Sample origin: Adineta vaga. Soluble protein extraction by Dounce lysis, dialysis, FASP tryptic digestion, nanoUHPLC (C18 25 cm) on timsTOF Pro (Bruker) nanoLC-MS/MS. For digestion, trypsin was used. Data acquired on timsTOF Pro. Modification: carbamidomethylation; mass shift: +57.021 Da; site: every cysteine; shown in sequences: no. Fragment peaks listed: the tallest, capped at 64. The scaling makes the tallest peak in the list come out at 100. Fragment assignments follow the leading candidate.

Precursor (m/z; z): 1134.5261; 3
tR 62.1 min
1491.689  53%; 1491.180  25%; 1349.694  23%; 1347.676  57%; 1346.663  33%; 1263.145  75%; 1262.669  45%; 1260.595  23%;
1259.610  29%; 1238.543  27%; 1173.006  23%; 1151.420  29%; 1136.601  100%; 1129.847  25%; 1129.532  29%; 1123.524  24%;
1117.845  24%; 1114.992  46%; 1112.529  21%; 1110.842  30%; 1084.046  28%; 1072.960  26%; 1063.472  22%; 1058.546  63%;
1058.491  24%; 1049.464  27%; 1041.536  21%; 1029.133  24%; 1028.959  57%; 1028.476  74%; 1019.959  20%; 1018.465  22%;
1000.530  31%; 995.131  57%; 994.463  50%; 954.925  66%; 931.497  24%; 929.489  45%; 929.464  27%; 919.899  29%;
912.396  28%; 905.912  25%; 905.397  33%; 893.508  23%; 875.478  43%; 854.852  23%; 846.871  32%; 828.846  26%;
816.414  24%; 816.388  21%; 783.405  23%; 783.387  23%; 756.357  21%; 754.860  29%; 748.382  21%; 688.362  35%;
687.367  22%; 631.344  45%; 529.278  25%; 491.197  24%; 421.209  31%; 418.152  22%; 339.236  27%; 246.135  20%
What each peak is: no assignments
Shortlist: unknown